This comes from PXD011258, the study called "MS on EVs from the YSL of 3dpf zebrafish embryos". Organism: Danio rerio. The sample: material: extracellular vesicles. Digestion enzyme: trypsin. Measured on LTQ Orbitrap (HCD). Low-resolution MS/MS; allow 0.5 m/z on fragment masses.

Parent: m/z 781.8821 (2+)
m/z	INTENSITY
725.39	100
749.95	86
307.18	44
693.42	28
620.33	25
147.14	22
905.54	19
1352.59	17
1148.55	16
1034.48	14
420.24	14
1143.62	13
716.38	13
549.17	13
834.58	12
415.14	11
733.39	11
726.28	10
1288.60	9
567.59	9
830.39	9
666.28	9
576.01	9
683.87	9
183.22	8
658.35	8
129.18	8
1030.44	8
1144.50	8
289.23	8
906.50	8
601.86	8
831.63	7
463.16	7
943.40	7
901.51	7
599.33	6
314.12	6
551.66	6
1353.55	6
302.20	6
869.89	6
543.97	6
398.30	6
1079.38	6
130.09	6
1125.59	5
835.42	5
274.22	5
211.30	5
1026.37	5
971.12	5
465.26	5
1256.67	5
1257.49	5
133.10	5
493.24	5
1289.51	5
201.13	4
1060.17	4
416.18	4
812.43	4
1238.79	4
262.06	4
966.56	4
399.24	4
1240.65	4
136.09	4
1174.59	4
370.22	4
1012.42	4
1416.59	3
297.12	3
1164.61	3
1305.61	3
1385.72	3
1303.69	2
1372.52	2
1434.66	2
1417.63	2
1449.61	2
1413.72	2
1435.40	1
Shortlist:
* LPGM[Oxidation]NEATLAEIC[Carbamidomethyl]K	0.99
PTMs: oxidation on M4 and carbamidomethylation on C13 | Formula: C65H111N17O23S2 | Calculated mass: 1561.7480 Da | Intensity explained: 56% | Bond coverage: 12 of 13 | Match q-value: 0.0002 | Protein's organism: Danio rerio
Labelled peaks: [(147.14, "y1"), (307.18, "y2"), (420.24, "y3"), (549.17, "y4"), (620.33, "y5"), (733.39, "y6"), (834.58, "y7"), (905.54, "y8"), (1034.48, "y9"), (1148.55, "y10"), (1352.59, "y12"), (725.39, "y13++"), (211.30, "b2"), (415.14, "b4"), (658.35, "b6"), (830.39, "b8"), (943.40, "b9"), (1143.62, "b11"), (1256.67, "b12"), (1416.59, "b13"), (129.18, "y1-H2O"), (289.23, "y2-H2O"), (812.43, "b8-H2O"), (1125.59, "b11-H2O"), (183.22, "a2"), (716.38, "y6-NH3 or y13-H2O++"), (416.18, "b4 isotope"), (835.42, "y7 isotope"), (906.50, "y8 isotope"), (1144.50, "b11 isotope"), (1257.49, "b12 isotope"), (1353.55, "y12 isotope"), (1417.63, "b13 isotope")]